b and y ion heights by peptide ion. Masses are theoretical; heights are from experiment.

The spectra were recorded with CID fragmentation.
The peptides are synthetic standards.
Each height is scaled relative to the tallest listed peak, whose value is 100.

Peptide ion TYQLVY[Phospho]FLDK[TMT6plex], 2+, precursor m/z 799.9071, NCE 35
265.1183 : 2 <b2>
376.2757 : 74 <y1>
393.1768 : 13 <b3>
491.3027 : 50 <y2>
506.2609 : 17 <b4>
547.2803 : 8 <y6++>
603.8223 : 4 <y7++>
604.3867 : 31 <y3>
605.3293 : 29 <b5>
667.8516 : 38 <y8++>
749.3832 : 11 <y9++>
751.4551 : 86 <y4>
848.3590 : 25 <b6>
994.4848 : 100 <y5>
995.4274 : 54 <b7>
1093.5532 : 37 <y6>
1108.5115 : 25 <b8>
1206.6373 : 32 <y7>
1223.5385 : 28 <b9>

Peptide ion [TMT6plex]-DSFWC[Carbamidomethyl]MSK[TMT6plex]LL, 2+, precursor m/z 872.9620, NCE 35
345.1971 : 17 <b1>
432.2292 : 10 <b2>
579.2976 : 17 <b3>
602.4438 : 8 <y3>
689.4759 : 16 <y4>
700.8670 : 2 <y9++>
750.8726 : 100 <b8++>
765.3769 : 13 <b4>
807.4147 : 92 <b9++>
820.5164 : 14 <y5>
925.4075 : 10 <b5>
980.5470 : 23 <y6>
1056.4480 : 7 <b6>
1143.4801 : 8 <b7>
1166.6263 : 21 <y7>
1313.6947 : 9 <y8>
1400.7268 : 13 <y9>

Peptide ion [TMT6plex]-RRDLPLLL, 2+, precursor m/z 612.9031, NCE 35
245.1860 : 3 <y2>
358.2700 : 1 <y3>
385.7454 : 8 <b4++>
386.2713 : 23 <b1>
434.2717 : 5 <b5++>
455.3228 : 22 <y4>
490.8138 : 21 <b6++>
542.3724 : 13 <b2>
547.3558 : 100 <b7++>
568.4069 : 72 <y5>
657.3994 : 34 <b3>
770.4835 : 18 <b4>
839.5349 : 6 <y7>
980.6202 : 1 <b6>